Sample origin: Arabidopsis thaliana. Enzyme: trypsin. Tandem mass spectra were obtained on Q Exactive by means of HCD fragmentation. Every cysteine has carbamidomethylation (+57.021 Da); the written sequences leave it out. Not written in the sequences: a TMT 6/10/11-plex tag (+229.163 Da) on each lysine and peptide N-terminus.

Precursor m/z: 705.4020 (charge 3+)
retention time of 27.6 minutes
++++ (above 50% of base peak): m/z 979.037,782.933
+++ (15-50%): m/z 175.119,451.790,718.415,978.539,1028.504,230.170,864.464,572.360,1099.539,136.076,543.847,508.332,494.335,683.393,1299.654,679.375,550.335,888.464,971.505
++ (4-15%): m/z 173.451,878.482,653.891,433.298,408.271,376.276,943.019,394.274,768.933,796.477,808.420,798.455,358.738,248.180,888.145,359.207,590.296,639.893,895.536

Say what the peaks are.
175.119	y1 +R
550.335	y4 +YIV
679.375	y5 +E
808.420	y6 +E
1028.504	y8 +GY
1099.539	y9 +A
1299.654	y11 +SL
358.738	b2^2+ +EK
408.271	b3^2+ +V
451.790	b4^2+ +S
508.332	b5^2+ +L
543.847	b6^2+ +A
572.360	b7^2+ +G
653.891	b8^2+ +Y
718.415	b9^2+ +E
782.933	b10^2+ +E
864.464	b11^2+ +Y
136.076	Y immonium
230.170	whole tag

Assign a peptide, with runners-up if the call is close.
EKVSLAGYEEYIVR 99%

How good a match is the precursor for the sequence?
Since the calculated m/z is 705.4014, the error works out to +0.8 ppm.

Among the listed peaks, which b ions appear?
b2, b3, b4, b5, b6, b7, b8, b9, b10 and b11.

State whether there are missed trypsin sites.
Number missed: 1, directly after K2.

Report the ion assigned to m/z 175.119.
m/z 175.119 is y1: the last residue (R), charge 1+.